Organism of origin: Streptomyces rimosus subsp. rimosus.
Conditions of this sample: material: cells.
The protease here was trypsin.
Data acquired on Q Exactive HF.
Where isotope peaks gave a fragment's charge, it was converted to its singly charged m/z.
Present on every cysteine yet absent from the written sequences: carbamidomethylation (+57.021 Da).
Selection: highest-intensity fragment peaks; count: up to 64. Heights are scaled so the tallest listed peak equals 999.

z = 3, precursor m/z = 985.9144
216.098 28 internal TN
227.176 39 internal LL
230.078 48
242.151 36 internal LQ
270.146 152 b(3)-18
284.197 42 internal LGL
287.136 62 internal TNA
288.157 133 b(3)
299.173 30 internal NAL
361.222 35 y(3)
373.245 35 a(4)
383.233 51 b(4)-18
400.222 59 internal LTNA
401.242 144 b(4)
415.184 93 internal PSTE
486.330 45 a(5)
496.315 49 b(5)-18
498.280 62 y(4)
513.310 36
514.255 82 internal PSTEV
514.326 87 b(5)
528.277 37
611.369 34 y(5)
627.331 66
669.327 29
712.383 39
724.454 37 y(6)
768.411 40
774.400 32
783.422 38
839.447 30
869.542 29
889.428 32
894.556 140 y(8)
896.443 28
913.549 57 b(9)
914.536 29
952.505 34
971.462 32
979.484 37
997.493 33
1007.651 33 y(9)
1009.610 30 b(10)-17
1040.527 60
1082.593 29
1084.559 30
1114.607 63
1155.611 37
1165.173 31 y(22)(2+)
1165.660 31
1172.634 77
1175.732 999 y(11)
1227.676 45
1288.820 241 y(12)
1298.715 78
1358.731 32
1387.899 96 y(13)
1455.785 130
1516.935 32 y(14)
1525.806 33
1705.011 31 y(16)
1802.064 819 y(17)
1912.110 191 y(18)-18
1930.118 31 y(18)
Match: SSLLLLTNALQPSTEVLPALGLLLHSVR, 0.99
Intensity explained: 76%
Bonds covered: 18 of 27
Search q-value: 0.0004
Species: Streptomyces rimosus
Measured neutral mass: 2954.721 Da
Residues the ladder does not order: S1-L3, T7-A9, S13-T14, P18-A19, G21-L22, S26-R28